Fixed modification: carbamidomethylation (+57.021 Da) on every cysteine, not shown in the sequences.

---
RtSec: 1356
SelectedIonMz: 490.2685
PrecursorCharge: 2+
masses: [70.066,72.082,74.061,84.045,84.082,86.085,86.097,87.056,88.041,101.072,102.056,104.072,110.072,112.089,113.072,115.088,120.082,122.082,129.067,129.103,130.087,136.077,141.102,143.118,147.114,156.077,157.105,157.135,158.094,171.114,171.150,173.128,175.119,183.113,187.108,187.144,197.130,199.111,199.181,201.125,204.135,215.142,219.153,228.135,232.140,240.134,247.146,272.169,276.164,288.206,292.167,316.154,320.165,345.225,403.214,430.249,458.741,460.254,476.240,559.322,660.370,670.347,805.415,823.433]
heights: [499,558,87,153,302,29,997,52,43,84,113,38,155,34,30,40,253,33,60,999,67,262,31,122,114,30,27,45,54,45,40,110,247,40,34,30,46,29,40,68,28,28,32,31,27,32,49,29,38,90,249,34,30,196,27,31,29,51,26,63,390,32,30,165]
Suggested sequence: TFATVEVGR
Reliability: uncertain
Precursor neutral mass: 978.522 Da
Peaks accounted for:
175.119,y1
232.140,y2
460.254,y4
559.322,y5
660.370,y6
320.165,b3
805.415,b8
158.094,y1-NH3
74.061,a1
292.167,a3
72.082,immonium V
84.045,immonium E-H2O
102.056,immonium E
112.089,immonium R-NH3
120.082,immonium F

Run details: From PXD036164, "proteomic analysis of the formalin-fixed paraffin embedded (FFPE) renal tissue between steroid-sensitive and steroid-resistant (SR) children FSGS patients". Taxonomy: Homo sapiens. Experimental condition: material: kidney biopsy, formalin-fixed paraffin-embedded; clinical group: focal segmental glomerulosclerosis (children). The digesting enzyme was trypsin. Peptides were fragmented with HCD and the spectra were recorded on Q Exactive HF.